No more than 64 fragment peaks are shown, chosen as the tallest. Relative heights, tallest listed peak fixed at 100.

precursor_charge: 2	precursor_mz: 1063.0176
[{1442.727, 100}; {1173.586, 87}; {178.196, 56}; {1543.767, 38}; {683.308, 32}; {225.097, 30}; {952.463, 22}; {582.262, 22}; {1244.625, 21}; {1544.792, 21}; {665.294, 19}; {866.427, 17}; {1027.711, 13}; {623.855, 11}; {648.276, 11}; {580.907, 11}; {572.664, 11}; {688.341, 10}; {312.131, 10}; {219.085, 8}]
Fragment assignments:
1173.586 → y10
1244.625 → y11
1442.727 → y13
1543.767 → y14
225.097 → b2
312.131 → b3
582.262 → b6
683.308 → b7
665.294 → b7-H2O
Matches: {"SHSGNVTPTAPPYLQESSPR": "90%"}
Modifications: none
Chemical formula: C91H141N27O32
Precursor mass error: -1.4 ppm
From protein: Type 2 phosphatidylinositol 4,5-bisphosphate 4-phosphatase (PIP4P2, Q8N4L2)
Protein's organism: Homo sapiens

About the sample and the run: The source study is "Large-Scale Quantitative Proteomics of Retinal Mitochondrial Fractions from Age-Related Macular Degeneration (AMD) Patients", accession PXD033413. The material is from Homo sapiens. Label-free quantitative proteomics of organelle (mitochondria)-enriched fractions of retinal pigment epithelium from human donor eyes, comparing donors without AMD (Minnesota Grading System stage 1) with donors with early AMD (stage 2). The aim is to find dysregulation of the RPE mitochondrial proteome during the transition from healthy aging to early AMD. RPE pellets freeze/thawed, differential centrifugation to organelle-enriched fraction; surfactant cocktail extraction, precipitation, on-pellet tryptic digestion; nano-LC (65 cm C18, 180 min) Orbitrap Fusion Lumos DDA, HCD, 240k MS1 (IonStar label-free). Recorded for this sample: material: retinal pigment epithelium, organelle-enriched fraction; clinical group: early AMD (Minnesota Grading System stage 2). Protease: trypsin. The peptides were measured on Orbitrap Fusion Lumos.